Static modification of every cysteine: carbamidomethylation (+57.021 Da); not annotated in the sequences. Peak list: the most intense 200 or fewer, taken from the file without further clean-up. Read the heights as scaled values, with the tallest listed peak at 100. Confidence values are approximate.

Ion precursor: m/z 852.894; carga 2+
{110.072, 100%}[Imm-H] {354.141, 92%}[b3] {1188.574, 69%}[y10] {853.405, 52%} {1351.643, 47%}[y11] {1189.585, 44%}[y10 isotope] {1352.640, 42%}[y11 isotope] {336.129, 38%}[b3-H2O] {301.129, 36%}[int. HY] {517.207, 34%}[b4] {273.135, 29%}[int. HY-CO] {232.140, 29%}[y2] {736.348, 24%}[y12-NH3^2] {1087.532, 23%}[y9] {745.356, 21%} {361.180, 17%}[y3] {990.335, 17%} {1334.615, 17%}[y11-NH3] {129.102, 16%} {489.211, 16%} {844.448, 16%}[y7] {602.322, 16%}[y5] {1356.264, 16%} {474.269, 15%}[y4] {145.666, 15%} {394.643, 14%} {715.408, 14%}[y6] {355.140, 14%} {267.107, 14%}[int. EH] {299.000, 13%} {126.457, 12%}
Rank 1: SEHYTNEEIQIEGR
Confidence: confident
Modifications: none | Elemental formula: C71H109N21O28 | Theoretical neutral mass: 1703.7751 Da | Share of listed intensity explained: 78% | Bonds covered: 9 of 13 | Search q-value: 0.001 | Protein match: inorganic diphosphatase (H312_00354, A0A059F5S9) | Position in protein: 246-259 | Measured neutral mass: 1703.773 Da | Stretches of unproven order: S1-H3, N6-E7, G13-R14

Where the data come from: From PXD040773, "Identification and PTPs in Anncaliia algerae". The sample was sourced from Anncaliia algerae. Sample conditions: material: purified polar tubes from germinated spores; extract: 2.5% SDS extract. Proteolysis was carried out with trypsin. Which instrument and fragmentation? Q Exactive HF and HCD.